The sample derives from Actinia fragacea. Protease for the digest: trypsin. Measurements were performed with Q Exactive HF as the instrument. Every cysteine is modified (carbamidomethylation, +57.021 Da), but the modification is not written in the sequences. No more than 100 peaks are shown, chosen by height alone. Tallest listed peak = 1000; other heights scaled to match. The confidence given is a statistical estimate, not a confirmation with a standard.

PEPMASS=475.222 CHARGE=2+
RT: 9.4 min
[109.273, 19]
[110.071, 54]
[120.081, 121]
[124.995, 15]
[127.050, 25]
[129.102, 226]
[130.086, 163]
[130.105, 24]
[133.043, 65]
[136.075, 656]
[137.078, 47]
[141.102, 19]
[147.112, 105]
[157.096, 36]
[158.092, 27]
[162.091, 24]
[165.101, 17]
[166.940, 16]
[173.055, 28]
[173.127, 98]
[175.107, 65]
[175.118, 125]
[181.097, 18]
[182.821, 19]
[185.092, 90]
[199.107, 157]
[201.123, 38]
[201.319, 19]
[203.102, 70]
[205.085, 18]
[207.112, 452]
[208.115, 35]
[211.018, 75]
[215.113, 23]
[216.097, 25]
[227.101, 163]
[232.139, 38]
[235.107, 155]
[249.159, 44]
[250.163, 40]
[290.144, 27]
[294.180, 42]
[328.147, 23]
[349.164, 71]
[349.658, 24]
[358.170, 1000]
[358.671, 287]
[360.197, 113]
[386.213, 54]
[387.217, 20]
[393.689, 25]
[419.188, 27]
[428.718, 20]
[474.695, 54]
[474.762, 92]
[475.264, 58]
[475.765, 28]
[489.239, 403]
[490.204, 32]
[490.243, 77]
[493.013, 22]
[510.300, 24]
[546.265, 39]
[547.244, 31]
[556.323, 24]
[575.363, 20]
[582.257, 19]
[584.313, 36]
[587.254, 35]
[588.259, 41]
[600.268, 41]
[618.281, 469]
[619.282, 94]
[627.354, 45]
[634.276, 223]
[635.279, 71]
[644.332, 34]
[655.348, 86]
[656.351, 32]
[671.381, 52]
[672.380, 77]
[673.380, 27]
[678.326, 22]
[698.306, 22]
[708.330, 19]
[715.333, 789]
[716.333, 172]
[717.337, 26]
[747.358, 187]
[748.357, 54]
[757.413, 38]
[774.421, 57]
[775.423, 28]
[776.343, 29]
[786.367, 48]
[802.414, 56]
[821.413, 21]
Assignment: YAPEEQGR (high)
Theoretical neutral mass: 948.4301 Da
Matched intensity: 61%
Backbone bonds with an ion: 7 of 7
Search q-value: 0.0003
Source protein: Ficolin-2-like (LOC116299610, A0A6P8IEA9)
Position in protein: 278-285
Observed mass: 948.429 Da
Peaks accounted for:
136.075 → imm Y
137.078 → imm Y isotope
158.092 → y1-NH3
175.118 → y1
199.107 → internal PE-CO
207.112 → a2
208.115 → a2 isotope
215.113 → y2-NH3
227.101 → internal PE
232.139 → y2
235.107 → b2
349.164 → y6-H2O++
349.658 → y6-NH3++
358.170 → y6++
358.671 → y6++ isotope
360.197 → y3
393.689 → y7++
489.239 → y4
490.243 → y4 isotope
600.268 → y5-H2O
618.281 → y5
619.282 → y5 isotope
698.306 → y6-NH3
715.333 → y6
716.333 → y6 isotope
717.337 → y6 2nd isotope
786.367 → y7